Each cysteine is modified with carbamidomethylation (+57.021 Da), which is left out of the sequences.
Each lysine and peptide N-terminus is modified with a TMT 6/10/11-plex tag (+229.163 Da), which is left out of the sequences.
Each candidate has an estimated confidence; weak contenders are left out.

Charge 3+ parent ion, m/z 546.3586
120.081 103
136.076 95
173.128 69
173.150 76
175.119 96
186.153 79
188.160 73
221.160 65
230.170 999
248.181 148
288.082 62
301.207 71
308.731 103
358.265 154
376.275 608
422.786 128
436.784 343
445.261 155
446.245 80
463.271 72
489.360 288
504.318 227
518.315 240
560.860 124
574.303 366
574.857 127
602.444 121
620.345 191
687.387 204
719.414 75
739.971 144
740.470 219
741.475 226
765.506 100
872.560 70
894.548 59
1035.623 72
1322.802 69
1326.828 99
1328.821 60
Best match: GKVEYLLK
Reliability: 99%
Modifications: only the fixed ones
Error: +0.5 ppm
Share of listed intensity explained: 49%
Cleavages seen: 5 of 7
Precursor neutral mass: 1636.054 Da
Residues whose order the peaks leave open: G1-V3
Ion assignments: cleaved tag = 230.170 | y1 = 376.275 | b4++ = 436.784 | y2 = 489.360 | b5++ = 518.315 | y1-H2O = 358.265 | b6++ = 574.857 | y3 = 602.444 | y4 = 765.506 | imm Y = 136.076 | b5 = 1035.623 | b4 = 872.560 | y5 = 894.548

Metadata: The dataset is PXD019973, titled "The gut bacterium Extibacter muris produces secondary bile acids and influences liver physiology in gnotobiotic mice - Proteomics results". The sample analysed here came from Mus musculus. Sample details: material: liver. The digestion used trypsin. For these measurements the instrument was Q Exactive HF.